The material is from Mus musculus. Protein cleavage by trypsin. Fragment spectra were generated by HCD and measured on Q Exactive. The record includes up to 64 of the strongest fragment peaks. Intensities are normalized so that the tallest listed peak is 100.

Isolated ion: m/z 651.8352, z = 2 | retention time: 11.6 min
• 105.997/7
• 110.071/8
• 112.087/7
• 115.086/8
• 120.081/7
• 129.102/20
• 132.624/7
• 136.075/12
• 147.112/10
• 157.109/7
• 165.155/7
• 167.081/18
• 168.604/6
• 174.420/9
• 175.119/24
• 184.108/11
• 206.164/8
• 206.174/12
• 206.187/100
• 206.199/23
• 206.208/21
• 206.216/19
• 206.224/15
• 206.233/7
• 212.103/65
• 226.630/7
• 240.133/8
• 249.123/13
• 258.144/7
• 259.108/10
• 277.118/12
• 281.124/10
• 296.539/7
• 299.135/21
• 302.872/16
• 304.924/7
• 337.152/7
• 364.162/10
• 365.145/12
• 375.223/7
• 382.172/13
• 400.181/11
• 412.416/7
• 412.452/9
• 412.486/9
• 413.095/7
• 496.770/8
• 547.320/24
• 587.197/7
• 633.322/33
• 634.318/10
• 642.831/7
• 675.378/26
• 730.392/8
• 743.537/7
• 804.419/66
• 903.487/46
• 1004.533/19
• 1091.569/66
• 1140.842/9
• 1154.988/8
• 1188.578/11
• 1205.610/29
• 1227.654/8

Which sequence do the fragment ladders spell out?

In neutral form, the 2+ precursor at m/z 651.8352 has a mass of 1301.656 Da.

The y ions, taken from the C-terminus, build up from water plus a proton (19.018):
y1 175.119: +156.101 = R
y? 547.320: +372.201 = an open gap
y? 675.378: +128.058 = Q
y? 804.419: +129.041 = E
y? 903.487: +99.068 = V
y? 1004.533: +101.046 = T
y? 1091.569: +87.036 = S
y? 1205.610: +114.041 = N
What is left from the last y ion to MH+: 97.05 = P

From a start of one proton (1.007), the b ions read from the N-terminal end:
b2 212.103: +211.096 = a gap consistent with N + P
b3 299.135: +87.032 = S
b4 400.181: +101.046 = T

Together the steps give PNSTVEQ[372.201]R, with each open stretch written as its mass.

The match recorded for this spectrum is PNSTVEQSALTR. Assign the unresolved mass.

SALT weighs 372.201, for the gap of 372.201.
Whole peptide: calculated 1301.658 Da, measured 1301.656.

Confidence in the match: very high, 99%
Explained peaks: R-NH3 immonium 112.087; y1-H2O 157.109; y1 175.119; a2 184.108; b2 212.103; b3-H2O 281.124; b3 299.135; b4-H2O 382.172; b4 400.181; y5 547.320; precursor-H2O 2+ 642.831; y6 675.378; y7 804.419; y8 903.487; y9 1004.533; y10 1091.569; y11-NH3 1188.578; y11 1205.610